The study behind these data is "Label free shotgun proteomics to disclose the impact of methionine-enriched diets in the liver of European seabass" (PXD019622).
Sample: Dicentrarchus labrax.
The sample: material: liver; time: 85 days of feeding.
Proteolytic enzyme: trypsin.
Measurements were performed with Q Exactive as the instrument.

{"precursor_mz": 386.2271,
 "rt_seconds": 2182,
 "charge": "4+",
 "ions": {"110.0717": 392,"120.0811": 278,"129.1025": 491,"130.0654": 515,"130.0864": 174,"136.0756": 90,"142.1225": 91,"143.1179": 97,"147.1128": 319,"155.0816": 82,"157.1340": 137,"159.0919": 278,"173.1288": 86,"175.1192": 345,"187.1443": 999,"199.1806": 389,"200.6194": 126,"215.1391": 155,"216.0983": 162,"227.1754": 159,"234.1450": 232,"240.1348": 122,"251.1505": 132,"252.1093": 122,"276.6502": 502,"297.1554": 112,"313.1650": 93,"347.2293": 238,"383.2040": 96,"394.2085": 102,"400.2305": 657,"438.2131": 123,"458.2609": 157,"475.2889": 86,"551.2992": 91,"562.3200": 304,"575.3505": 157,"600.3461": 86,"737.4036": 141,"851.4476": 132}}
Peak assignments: imm. H (110.0717), y1 (175.1192), a2 (187.1443), y3 2+ (200.6194), b2 (215.1391), y3-NH3 (383.2040), y3 (400.2305), y9 2+ (551.2992), y5 (600.3461), y6 (737.4036), y7 (851.4476)
Assignment: TILLLHNHTVPQR
Confidence in the match: 0.99
Lower-ranked matches: nothing close
Modifications: none
Precursor mass error: -2.9 ppm
Explained intensity: 36%
Bonds covered: 7 of 12
Source protein: GCN1 activator of EIF2AK4 (gcn1, A0A8C4H883)
Residues: 950-962
Protein's organism: Dicentrarchus labrax